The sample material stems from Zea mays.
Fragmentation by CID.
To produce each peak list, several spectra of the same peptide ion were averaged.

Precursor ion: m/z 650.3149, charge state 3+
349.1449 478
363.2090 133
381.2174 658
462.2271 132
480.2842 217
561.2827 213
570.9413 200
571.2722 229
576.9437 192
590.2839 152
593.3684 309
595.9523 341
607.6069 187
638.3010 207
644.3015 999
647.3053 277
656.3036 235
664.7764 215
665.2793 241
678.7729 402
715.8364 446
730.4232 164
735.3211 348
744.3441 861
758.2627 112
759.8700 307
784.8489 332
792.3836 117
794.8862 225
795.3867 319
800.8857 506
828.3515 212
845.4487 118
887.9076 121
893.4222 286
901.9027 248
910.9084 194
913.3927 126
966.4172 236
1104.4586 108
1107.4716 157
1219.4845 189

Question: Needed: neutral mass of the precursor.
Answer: The value is 1947.923 Da, the product of (m/z − 1.00728) and 3.

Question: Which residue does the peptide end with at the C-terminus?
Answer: Lysine, i.e. K.

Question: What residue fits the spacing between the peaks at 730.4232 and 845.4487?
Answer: Subtraction gives 115.0255, which matches the residue mass of aspartate (D) (115.0269).

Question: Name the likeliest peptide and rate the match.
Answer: YGQLGHGDFEDHLVPHK
Estimated confidence: 99%

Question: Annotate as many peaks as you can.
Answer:
349.1449 → b3
363.2090 → y3-H2O
381.2174 → y3
462.2271 → b4
480.2842 → y4
561.2827 → y9²⁺
576.9437 → y15³⁺
593.3684 → y5
595.9523 → y16³⁺
638.3010 → b6-H2O
644.3015 → prec-H2O³⁺
647.3053 → y11²⁺
656.3036 → b6
678.7729 → b12²⁺
715.8364 → y12²⁺
730.4232 → y6
735.3211 → b13²⁺
744.3441 → y13²⁺
784.8489 → b14²⁺
800.8857 → y14²⁺
828.3515 → b8
845.4487 → y7
893.4222 → y16²⁺
901.9027 → b16²⁺
1104.4586 → b10
1219.4845 → b11